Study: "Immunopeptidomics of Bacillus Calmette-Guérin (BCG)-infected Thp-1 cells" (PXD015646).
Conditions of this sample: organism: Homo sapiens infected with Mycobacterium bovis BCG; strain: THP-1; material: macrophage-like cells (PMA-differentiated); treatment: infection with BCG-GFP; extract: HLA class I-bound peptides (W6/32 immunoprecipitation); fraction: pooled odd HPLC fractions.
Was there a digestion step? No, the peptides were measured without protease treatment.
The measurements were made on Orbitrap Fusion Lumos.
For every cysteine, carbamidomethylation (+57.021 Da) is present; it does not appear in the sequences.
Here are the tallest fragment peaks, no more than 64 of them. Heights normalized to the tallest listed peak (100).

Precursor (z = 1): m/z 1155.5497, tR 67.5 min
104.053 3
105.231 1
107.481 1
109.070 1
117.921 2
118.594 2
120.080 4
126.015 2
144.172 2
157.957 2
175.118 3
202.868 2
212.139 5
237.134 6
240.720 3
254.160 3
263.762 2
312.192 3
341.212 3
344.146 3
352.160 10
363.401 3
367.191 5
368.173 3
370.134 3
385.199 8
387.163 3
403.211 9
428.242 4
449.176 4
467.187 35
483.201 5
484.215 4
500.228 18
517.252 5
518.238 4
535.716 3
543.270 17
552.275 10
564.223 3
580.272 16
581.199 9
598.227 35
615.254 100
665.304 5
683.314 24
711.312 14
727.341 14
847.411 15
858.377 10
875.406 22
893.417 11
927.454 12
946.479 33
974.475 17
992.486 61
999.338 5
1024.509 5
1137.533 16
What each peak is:
y7	927.454
y8 +P	1024.509
b3 +MPR	385.199
b4 +D	500.228
b5 +D	615.254
b7 +IF	875.406
b8 +V	974.475
b4-NH3	483.201
b5-NH3	598.227
b6-NH3	711.312
b7-NH3	858.377
a7	847.411
a8	946.479
parent-H2O	1137.533
internal PR	254.160
internal DDI	344.146
internal RDD	387.163
internal PRDD	484.215
imm(M)	104.053
imm(F)	120.080
Top hit: MPRDDIFVY
Conf.: 99%
Mods: none
Formula: C53H78N12O15S
Monoisotopic mass: 1154.5430 Da
Error: -0.5 ppm
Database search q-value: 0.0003
Protein: Ubiquitin carboxyl-terminal hydrolase 4 (USP4, Q13107)
Location: 557-565